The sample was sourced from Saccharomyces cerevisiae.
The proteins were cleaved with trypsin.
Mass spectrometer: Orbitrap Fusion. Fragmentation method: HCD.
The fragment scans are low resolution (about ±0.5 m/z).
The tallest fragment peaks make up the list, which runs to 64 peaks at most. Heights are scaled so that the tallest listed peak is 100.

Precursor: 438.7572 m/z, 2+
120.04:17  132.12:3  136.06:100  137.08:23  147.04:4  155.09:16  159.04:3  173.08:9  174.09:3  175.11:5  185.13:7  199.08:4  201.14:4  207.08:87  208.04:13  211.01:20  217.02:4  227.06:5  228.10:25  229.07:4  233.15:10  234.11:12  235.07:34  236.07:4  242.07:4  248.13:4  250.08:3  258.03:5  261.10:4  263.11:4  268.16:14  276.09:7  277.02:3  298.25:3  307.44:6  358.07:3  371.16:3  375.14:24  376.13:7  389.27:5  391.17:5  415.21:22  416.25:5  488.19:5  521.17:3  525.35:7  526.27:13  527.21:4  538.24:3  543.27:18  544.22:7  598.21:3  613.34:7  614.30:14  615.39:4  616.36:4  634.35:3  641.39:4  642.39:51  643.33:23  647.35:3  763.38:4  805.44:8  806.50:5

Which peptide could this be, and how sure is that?
AYVQFLK(+8) 0.99

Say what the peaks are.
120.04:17 [immonium F]  132.12:3 [unknown]  136.06:100 [immonium Y]  137.08:23 [unknown]  147.04:4 [unknown]  155.09:16 [y1]  159.04:3 [unknown]  173.08:9 [unknown]  174.09:3 [unknown]  175.11:5 [unknown]  185.13:7 [unknown]  199.08:4 [unknown]  201.14:4 [unknown]  207.08:87 [a2]  208.04:13 [unknown]  211.01:20 [unknown]  217.02:4 [b2-H2O]  227.06:5 [unknown]  228.10:25 [unknown]  229.07:4 [unknown]  233.15:10 [unknown]  234.11:12 [unknown]  235.07:34 [b2]  236.07:4 [unknown]  242.07:4 [unknown]  248.13:4 [unknown]  250.08:3 [unknown]  258.03:5 [unknown]  261.10:4 [unknown]  263.11:4 [unknown]  268.16:14 [y2]  276.09:7 [unknown]  277.02:3 [unknown]  298.25:3 [unknown]  307.44:6 [unknown]  358.07:3 [unknown]  371.16:3 [unknown]  375.14:24 [unknown]  376.13:7 [unknown]  389.27:5 [unknown]  391.17:5 [unknown]  415.21:22 [y3]  416.25:5 [y3 M+1]  488.19:5 [unknown]  521.17:3 [unknown]  525.35:7 [unknown]  526.27:13 [y4-NH3]  527.21:4 [y4-NH3 M+1]  538.24:3 [unknown]  543.27:18 [y4]  544.22:7 [y4 M+1]  598.21:3 [unknown]  613.34:7 [unknown]  614.30:14 [unknown]  615.39:4 [unknown]  616.36:4 [unknown]  634.35:3 [unknown]  641.39:4 [unknown]  642.39:51 [y5]  643.33:23 [y5 M+1]  647.35:3 [unknown]  763.38:4 [unknown]  805.44:8 [y6]  806.50:5 [y6 M+1]

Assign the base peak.
It is immonium Y at m/z 136.06: the immonium ion of tyrosine.

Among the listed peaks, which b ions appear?
b2.

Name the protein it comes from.
Phosphoglucomutase 1 (PGM1, P33401), residues 193 to 199.

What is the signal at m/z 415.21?
The peak at m/z 415.21 is the ion y3, which here means the last 3 residues (FLK), charge 1+.